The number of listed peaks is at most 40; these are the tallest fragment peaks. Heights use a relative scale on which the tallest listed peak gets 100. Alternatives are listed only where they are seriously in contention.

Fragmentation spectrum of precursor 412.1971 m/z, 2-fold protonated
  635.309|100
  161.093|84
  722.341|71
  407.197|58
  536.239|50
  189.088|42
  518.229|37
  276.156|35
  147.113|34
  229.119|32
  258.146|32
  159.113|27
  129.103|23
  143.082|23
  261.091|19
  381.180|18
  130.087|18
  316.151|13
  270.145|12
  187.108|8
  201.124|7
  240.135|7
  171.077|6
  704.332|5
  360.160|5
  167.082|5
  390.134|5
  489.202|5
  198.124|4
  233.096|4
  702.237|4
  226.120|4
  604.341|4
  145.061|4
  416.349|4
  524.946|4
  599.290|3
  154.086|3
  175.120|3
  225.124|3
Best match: TSVEMEK
ID confidence: 99%
PTMs: none; Monoisotopic mass: 822.3793 Da; Error: +0.4 ppm; Bonds covered: 6 of 6; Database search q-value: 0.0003; Source protein: Pyruvate, phosphate dikinase (THSYN_04510, A0A2K8U4G1); Neutral mass: 822.380 Da; Order not shown by the fragments: none
Peak identities: y1-H2O 129.103; y1-NH3 130.087; y1 147.113; int. SV-CO 159.113; a2 161.093; b2-H2O 171.077; int. SV 187.108; b2 189.088; int. VE-CO 201.124; int. VE 229.119; int. EM-CO 233.096; y2-H2O 258.146; int. EM 261.091; b3-H2O 270.145; y2 276.156; int. SVE 316.151; int. VEM 360.160; int. EME 390.134; y3 407.197; int. VEME 489.202; y4-H2O 518.229; y4 536.239; y5 635.309; y6-H2O 704.332; y6 722.341

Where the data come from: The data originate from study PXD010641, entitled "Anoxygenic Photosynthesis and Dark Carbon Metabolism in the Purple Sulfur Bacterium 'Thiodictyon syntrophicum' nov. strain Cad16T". Organism of origin: Candidatus Thiodictyon syntrophicum str. Cad16. Conditions of this sample: strain: Cad16T; genome: GCA_002813775.1; material: cells from in situ dialysis bag culture; medium: autotrophic Pfennig's medium II; setting: Lake Cadagno chemocline, in situ. The peptides result from digestion with trypsin. Which instrument and fragmentation? Q Exactive and HCD.